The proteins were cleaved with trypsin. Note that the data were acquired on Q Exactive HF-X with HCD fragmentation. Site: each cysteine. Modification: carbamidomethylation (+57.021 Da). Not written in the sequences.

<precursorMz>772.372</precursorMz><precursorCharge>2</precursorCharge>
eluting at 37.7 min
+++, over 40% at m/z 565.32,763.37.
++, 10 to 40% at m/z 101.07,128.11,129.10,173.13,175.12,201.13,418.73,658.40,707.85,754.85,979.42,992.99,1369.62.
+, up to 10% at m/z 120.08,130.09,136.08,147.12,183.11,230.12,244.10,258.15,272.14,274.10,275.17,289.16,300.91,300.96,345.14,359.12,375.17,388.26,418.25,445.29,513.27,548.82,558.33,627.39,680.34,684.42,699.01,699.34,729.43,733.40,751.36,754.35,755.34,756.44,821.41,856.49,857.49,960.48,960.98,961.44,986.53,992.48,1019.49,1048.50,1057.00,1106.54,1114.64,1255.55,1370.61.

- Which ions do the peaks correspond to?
  120.08 (imm F); 136.08 (imm Y); 175.12 (y1); 272.14 (y2-NH3); 274.10 (b3); 289.16 (y2); 418.73 (y6 2+); 565.32 (y4); 680.34 (y5); 699.34 (y12-NH3 2+); 707.85 (y12 2+); 763.37 (precursor-H2O 2+); 979.42 (b9); 1019.49 (y8-NH3); 1106.54 (y9-NH3); 1255.55 (b11); 1369.62 (b12)

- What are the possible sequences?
  ESGFSAERDYLNR, 99%

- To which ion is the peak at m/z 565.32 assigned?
  At m/z 565.32: y4, corresponding to the last 4 residues (YLNR), charge 1+.

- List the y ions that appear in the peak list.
  y1, y2, y4, y5, y6 and y12.

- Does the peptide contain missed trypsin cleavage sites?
  1, on the C-terminal side of R8.

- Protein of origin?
  Histidine--tRNA ligase (hisS, A0AAW8RCM8, Carnobacterium divergens), residues 355 to 367.